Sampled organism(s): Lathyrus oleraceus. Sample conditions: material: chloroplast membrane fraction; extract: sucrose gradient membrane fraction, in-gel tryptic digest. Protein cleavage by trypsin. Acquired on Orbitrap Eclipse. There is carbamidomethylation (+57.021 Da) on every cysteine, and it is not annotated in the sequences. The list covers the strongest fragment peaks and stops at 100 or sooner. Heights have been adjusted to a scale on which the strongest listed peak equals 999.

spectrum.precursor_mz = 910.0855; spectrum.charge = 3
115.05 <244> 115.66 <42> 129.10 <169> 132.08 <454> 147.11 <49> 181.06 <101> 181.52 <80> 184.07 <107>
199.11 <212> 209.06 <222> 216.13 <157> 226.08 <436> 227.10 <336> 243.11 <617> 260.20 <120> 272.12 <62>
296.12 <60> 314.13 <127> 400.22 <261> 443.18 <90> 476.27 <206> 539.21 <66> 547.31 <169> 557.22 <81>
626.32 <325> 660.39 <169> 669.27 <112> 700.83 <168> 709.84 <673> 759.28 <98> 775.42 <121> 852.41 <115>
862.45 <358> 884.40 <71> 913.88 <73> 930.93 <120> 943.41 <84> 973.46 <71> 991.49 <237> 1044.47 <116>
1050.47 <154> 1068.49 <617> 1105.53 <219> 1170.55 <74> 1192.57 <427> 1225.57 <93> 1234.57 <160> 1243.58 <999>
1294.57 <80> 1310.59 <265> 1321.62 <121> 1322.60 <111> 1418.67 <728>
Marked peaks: 147.11 y1 +K, 260.20 y2 +L, 476.27 y4 +SE, 547.31 y5 +A, 660.39 y6 +L, 775.42 y7 +D, 862.45 y8 +S, 991.49 y9 +E, 1105.53 y10 +N, 1192.57 y11 +S, 1321.62 y12 +E, 1418.67 y13 +P, 709.84 y13²⁺, 930.93 y17²⁺, 1243.58 y23²⁺, 243.11 b2 +NQ, 1310.59 b12, 129.10 y1-H2O, 700.83 y13-H2O²⁺, 1234.57 y23-H2O²⁺, 226.08 b2-NH3, 199.11 internal-PE-CO, 216.13 internal-SK, 227.10 internal-PE, 272.12 internal-PSS, 296.12 internal-PES-H2O, 314.13 internal-PES, 400.22 internal-PSSK, 443.18 internal-EPES, 557.22 internal-PESNE, 626.32 internal-PSSKPE, 669.27 internal-PEPESE
Sequence: NQPSSKPEPESEPESNESDLASELK, 99%
Modifications: none; Formula: C112H178N30O49; Precursor mass error: -0.4 ppm; Matched intensity: 73%; Cleavages seen: 14 of 24; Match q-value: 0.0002; Protein match: Uncharacterized protein (KIW84_023629, A0A9D4YDF9); Location: 60-84; Protein's organism: Pisum sativum; Measured neutral mass: 2727.235 Da